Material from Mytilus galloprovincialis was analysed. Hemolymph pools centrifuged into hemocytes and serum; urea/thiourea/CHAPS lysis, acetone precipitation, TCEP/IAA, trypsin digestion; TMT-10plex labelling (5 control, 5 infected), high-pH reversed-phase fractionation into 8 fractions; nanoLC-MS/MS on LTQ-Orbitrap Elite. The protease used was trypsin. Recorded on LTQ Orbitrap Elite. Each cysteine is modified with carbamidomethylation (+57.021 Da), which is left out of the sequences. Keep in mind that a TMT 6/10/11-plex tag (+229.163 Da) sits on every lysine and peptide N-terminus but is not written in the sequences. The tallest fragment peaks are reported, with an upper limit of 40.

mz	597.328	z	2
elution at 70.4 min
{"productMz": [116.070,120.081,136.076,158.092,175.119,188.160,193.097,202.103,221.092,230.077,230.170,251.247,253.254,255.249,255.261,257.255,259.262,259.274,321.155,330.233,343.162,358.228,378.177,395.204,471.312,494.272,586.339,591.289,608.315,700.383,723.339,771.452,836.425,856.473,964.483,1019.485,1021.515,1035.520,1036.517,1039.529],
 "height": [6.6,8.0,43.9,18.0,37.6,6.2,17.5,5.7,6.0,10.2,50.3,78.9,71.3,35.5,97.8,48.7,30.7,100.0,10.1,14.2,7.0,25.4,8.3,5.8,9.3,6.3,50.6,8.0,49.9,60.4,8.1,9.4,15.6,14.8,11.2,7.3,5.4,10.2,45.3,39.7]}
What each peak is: y1 +R at 175.119; y3 +GY at 395.204; y4 +V at 494.272; y5 +N at 608.315; y6 +D at 723.339; y7 +L at 836.425; b1 +Q at 358.228; b2 +L at 471.312; b3 +D at 586.339; b4 +N at 700.383; b6 +VG at 856.473; y1-17 at 158.092; y2-17 at 321.155; y3-17 at 378.177; y5-17 at 591.289; a1 at 330.233; int. LDN at 343.162; Imm-Y at 136.076; intact tag at 230.170
Assignment: QLDNVGYR
Confidence: 99%
Could also be: nothing close
Modified residues: only the fixed ones | Molecular formula: C49[13C]4H85N14[15N]O16 | Calculated mass: 1192.6403 Da | Explained intensity: 41% | Bonds covered: 7 of 7 | Taxon: Mytilus galloprovincialis | Neutral mass: 1192.641 Da | Order not shown by the fragments: none